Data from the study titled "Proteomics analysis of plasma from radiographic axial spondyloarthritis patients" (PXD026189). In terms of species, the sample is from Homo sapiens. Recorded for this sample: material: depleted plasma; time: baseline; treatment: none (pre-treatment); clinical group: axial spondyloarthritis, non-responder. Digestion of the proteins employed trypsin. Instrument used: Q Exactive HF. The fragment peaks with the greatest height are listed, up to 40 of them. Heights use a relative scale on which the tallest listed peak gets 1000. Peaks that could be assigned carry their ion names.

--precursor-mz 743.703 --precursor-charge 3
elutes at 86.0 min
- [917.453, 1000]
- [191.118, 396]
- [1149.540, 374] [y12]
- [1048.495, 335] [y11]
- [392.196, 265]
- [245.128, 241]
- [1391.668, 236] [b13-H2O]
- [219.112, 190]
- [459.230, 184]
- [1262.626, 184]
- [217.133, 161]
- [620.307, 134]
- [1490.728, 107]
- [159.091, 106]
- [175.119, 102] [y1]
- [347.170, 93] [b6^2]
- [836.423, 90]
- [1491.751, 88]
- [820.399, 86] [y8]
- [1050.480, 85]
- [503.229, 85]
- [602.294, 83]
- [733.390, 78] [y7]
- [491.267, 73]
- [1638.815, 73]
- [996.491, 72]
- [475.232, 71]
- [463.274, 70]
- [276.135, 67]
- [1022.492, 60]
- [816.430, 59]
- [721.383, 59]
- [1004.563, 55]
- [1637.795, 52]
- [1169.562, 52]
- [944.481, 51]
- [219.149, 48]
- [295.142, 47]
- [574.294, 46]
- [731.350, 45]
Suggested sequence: IHGTFHMQKTGNGSAVQ[+0.9840]TTGR
Reliability: 60%
Lower-ranked matches: IHGTFHMQKTGN[+0.9840]GSAVQTTGR - 5%; anything else - 35%
The site of the modification is ambiguous.